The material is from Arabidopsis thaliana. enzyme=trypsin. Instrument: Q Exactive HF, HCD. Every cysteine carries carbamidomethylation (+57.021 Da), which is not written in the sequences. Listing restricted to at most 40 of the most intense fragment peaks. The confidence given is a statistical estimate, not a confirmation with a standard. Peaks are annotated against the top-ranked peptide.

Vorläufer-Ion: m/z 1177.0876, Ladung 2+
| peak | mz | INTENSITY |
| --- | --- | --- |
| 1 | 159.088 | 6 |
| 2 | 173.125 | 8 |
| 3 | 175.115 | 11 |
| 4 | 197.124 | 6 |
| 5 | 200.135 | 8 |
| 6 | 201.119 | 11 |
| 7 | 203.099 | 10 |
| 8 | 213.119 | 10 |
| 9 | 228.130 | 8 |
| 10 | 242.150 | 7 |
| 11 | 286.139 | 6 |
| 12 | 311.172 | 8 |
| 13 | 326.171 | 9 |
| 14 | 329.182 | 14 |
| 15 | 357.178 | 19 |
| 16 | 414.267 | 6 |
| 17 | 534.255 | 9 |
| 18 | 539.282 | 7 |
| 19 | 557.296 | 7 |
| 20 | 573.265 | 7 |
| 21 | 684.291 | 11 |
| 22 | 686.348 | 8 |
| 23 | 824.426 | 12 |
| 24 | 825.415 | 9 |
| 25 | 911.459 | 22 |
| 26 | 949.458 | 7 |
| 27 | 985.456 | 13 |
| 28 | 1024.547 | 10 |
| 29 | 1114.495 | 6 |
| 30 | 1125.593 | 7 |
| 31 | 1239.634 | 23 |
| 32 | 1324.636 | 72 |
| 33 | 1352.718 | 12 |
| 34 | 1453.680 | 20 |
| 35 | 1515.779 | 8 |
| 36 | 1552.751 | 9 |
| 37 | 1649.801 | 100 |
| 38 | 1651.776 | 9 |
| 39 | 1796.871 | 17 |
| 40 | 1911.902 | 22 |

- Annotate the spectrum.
  242.15 is internal AGI, 286.14 is internal GID, 311.17 is b4-H2O, 326.17 is internal PVE, 329.18 is b4, 357.18 is internal AGID, 539.28 is b6-H2O, 557.30 is b6, 684.29 is y4, 686.35 is b7-H2O, 825.42 is y13++, 985.46 is y7, 1114.50 is y8, 1324.64 is y10, 1453.68 is y11, 1552.75 is y12, 1649.80 is y13, 1796.87 is y14, 1911.90 is y15

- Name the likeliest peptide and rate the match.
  {"TVAGIDFPVEPLETTVCYWR": "99%"}

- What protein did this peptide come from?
  Probable sarcosine oxidase (At2g24580, Q9SJA7), residues 219 to 238 (shared; other genes: 1).